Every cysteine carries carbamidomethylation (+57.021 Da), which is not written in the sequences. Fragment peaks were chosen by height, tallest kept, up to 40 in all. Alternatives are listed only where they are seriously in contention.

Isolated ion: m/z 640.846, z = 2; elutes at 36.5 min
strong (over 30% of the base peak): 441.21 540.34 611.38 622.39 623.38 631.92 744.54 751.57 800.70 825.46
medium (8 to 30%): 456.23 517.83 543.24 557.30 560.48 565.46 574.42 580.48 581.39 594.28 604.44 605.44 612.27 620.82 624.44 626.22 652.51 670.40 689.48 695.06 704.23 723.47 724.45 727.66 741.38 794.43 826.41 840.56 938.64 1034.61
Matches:
1. VGDALTLAVGHLD (high)
Formula: C56H93N15O19 | Calculated monoisotopic mass: 1279.6772 Da | Share of listed intensity explained: 41% | Neutral mass: 1279.677 Da | Peptide ends: one end was not made by the enzyme
Explained peaks:
m/z 441.21: y4
m/z 540.34: y5
m/z 611.38: y6
m/z 724.45: y7
m/z 825.46: y8
m/z 938.64: y9
m/z 456.23: b5
m/z 557.30: b6
m/z 670.40: b7
m/z 741.38: b8
m/z 840.56: b9
m/z 1034.61: b11
m/z 652.51: b7-H2O
m/z 723.47: b8-H2O
m/z 631.92: parent-H2O²⁺
m/z 612.27: y6 M+1
m/z 826.41: y8 M+1

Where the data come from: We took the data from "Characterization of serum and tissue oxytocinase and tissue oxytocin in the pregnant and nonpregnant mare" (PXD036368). The sample was obtained from Equus caballus. The protein sample was treated with trypsin for digestion. Instrument = Orbitrap Fusion. Fragment m/z values are accurate only to about 0.5.